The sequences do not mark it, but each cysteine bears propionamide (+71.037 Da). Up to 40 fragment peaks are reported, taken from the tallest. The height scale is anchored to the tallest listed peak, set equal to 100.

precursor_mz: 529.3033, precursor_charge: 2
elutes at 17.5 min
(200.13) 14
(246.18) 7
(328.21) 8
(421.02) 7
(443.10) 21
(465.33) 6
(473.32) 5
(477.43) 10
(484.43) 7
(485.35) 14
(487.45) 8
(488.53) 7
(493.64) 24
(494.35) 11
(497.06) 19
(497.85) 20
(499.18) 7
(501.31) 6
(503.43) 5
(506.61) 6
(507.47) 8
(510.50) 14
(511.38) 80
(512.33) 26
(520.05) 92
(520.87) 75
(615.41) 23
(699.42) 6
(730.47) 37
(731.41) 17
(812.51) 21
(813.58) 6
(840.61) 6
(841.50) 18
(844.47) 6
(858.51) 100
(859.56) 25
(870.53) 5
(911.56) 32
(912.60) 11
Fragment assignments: b2 at 200.13 | y2 at 246.18 | b3 at 328.21 | y4 at 487.45 | p-H2O^2 at 520.05 | y5 at 615.41 | b6 at 699.42 | y6 at 730.47 | y6 isotope at 731.41 | b7 at 812.51 | b7 isotope at 813.58 | y7-H2O at 840.61 | y7-NH3 at 841.50 | y7 at 858.51 | y7 isotope at 859.56 | b8 at 911.56 | b8 isotope at 912.60
Best hit: AKQDQQIVK
Reliability: 99%
Other possibilities: none in contention
Monoisotopic mass: 1056.5928 Da | Share of listed intensity explained: 52% | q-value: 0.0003 | From protein: Flagellar hook-associated protein 2 (fliD, Q18CX9) | Position in protein: 36-44 | Neutral mass: 1056.592 Da

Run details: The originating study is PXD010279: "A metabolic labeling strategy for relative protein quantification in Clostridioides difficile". Organism: Clostridioides difficile 630. Conditions of this sample: strain: 630Δerm; material: cells; extract: cytosolic protein fraction; medium: brain heart infusion (BHI) complex medium; time: late exponential phase; internal standard: 15N-labelled cells grown on 15N-CDCM. Proteins were proteolysed with trypsin. These are CID spectra acquired on LTQ Orbitrap Velos. Low-resolution MS/MS; allow 0.5 m/z on fragment masses.